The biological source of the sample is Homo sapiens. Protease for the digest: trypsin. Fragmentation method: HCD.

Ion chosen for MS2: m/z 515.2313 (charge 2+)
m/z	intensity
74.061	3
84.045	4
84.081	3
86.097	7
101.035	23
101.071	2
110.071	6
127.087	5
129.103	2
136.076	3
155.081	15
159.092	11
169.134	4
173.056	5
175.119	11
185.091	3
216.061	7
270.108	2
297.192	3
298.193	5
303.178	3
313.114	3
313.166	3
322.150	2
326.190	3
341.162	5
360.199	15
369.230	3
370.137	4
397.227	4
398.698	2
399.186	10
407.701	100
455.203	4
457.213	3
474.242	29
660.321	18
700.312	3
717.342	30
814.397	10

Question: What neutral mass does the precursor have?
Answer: Using (m/z − 1.00728) × 2, the mass is 1028.448 Da.

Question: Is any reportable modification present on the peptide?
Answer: Yes. On the peptide: carbamylation on the N-terminus.

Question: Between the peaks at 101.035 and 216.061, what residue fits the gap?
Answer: They sit 115.026 apart, and that matches aspartate (D) (residue mass 115.027).

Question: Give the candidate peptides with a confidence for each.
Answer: [Carbamyl]-GDPGWNGQR
ID confidence: near certain, 99%

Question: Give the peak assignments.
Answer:
- 84.05: imm Q-NH3
- 101.04: b1
- 101.07: imm Q
- 127.09: internal PG-CO
- 155.08: internal PG
- 159.09: imm W
- 175.12: y1
- 216.06: b2
- 270.11: internal DPG
- 303.18: y2
- 313.11: b3
- 322.15: y5-NH3++
- 341.16: internal PGW
- 360.20: y3
- 370.14: b4
- 399.19: y7-NH3++
- 407.70: y7++
- 455.20: internal PGWN
- 457.21: y4-NH3
- 474.24: y4
- 660.32: y5
- 700.31: y6-NH3
- 717.34: y6
- 814.40: y7

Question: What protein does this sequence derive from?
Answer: Calcium homeostasis endoplasmic reticulum protein (CHERP, Q8IWX8), residues 468 to 476.

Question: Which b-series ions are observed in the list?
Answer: b1, b2, b3 and b4.

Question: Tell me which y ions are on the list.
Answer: y1, y2, y3, y4, y5, y6 and y7.

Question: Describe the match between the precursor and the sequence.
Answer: The calculated value is m/z 515.2285, and the resulting error is +5.5 ppm.